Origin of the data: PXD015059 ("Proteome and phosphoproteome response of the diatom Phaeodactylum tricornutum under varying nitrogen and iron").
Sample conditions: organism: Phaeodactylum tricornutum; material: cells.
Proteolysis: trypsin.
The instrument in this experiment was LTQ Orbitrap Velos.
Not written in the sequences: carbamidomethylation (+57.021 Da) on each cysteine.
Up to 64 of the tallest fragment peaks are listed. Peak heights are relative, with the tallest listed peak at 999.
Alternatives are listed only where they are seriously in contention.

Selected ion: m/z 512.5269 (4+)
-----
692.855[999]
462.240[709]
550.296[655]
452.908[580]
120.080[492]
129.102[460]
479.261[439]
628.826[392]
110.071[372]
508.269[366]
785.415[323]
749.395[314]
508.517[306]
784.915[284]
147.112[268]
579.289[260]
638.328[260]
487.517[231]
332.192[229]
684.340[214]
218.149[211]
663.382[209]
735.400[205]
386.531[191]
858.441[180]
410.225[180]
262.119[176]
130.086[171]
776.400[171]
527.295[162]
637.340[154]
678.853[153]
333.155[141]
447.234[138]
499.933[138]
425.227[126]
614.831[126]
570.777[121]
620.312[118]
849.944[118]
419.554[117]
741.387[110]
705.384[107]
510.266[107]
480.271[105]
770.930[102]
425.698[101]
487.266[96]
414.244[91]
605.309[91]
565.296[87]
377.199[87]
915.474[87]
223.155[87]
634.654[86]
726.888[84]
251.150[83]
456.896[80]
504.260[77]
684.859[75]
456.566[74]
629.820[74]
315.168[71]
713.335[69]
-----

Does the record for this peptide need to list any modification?
Yes, this peptide carries cyclisation to pyroglutamate on the N-terminus.

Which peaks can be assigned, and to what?
692.855 b_11++; 462.240 b_11+++; 550.296 y_5+; 120.080 imm F; 129.102 y_1-H2O+; 479.261 y_4+; 628.826 b_10++; 110.071 imm H; 508.269 p-NH3++++; 785.415 b_13++ 13C; 749.395 b_12++; 508.517 p-NH3++++ 13C; 784.915 b_13++; 147.112 y_1+; 579.289 b_9++; 638.328 b_5+; 332.192 y_3+; 684.340 b_11-NH3++; 218.149 y_2+; 663.382 y_6+; 386.531 b_9+++; 858.441 b_14++; 262.119 internal-FN; 130.086 y_1-NH3+; 776.400 b_13-NH3++; 527.295 internal-LREQ; 333.155 internal-AFN; 499.933 b_12+++; 570.777 b_9-NH3++; 620.312 b_5-H2O+; 849.944 b_14-NH3++; 419.554 b_10+++; 705.384 y_12++; 510.266 b_4+; 915.474 b_15++; 315.168 y_3-NH3+

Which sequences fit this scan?
(-17.03)-QLREQPHREVQLAFNAK - high

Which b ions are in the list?
b4, b5, b9, b10, b11, b12, b13, b14 and b15.

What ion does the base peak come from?
At m/z 692.855 the ion is b_11++, which denotes the first 11 residues (QLREQPHREVQ), charge 2+.